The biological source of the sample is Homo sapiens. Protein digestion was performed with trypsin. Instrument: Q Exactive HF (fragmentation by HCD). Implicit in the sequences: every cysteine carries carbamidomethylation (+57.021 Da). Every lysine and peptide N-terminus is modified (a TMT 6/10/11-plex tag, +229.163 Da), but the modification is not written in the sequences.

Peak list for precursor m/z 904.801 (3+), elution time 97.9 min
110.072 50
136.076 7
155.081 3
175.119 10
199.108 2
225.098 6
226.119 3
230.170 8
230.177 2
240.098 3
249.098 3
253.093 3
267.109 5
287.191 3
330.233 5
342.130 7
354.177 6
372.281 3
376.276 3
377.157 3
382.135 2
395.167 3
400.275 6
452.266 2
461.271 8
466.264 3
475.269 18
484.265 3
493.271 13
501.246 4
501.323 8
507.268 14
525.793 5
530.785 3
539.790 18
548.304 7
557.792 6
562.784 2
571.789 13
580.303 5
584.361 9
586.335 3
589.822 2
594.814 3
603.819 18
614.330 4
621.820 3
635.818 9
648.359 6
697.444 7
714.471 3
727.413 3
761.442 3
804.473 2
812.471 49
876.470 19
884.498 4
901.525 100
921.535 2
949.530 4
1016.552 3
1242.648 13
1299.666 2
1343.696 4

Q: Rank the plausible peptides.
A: GLTM(+15.99)LDHEQVTPEDPGAQFLIR (confidence 99%)

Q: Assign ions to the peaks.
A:
ion	m/z
y8	901.525
H immonium	110.072
b6-CH4SO	812.471
b6	876.470
b7²⁺	507.268
b8²⁺	571.789
y11	1242.648
y1	175.119
b9²⁺	635.818
b4-CH4SO	584.361
tag ion	230.170
b3	501.323
int. PED	342.130
b5-CH4SO	697.444
int. PGAQ	354.177
b4	648.359
int. DH-CO	225.098
b2	400.275
int. HE	267.109
int. PGAQFL	614.330
int. PGAQF	501.246
y8-NH3	884.498
y12	1343.696
b7-CH4SO	949.530
int. HEQ-H2O	377.157
int. DH	253.093
int. PG	155.081
b5	761.442
b1	287.191
int. HE-H2O	249.098
y9	1016.552
a2	372.281
int. PGA	226.119
int. HEQ	395.167
int. TP	199.108
y7	804.473
int. DHE	382.135
b8-H2O²⁺	562.784

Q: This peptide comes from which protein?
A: SUMO-activating enzyme subunit 1 (SAE1, Q9UBE0), residues 62 to 83.

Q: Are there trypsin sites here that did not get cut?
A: None present.